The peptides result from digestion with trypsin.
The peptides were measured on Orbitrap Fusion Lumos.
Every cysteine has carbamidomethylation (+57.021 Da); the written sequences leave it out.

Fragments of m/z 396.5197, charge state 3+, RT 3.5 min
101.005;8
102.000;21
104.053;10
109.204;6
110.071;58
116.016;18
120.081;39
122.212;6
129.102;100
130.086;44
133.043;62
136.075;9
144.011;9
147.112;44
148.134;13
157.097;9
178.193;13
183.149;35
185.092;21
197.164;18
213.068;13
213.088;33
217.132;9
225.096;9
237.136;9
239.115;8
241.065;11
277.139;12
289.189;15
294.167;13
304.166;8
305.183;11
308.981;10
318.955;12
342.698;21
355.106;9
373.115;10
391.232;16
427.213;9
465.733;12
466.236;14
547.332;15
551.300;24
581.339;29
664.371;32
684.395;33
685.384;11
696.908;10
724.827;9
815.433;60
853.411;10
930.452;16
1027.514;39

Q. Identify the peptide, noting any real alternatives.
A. CPDMHRPFK
Estimated confidence: 99%
Other candidates: none close

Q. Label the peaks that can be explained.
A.
104.053  imm M
110.071  imm H
120.081  imm F
129.102  y1-18
130.086  y1-17
133.043  a1
147.112  y1
185.092  internal PD-28
213.088  internal PD
294.167  internal HR
342.698  y5^2
355.106  b3-18
373.115  b3
391.232  y3
465.733  y7^2
466.236  y7^2 isotope
547.332  y4
684.395  y5
815.433  y6
930.452  y7
1027.514  y8

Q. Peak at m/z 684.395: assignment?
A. At m/z 684.395 the ion is y5, which denotes the last 5 residues (HRPFK), charge 1+.

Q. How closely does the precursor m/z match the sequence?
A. From the calculated m/z, 396.5198, an error of -0.3 ppm follows.

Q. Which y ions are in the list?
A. y1, y3, y4, y5, y6, y7 and y8.

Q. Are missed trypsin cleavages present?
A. No site was missed.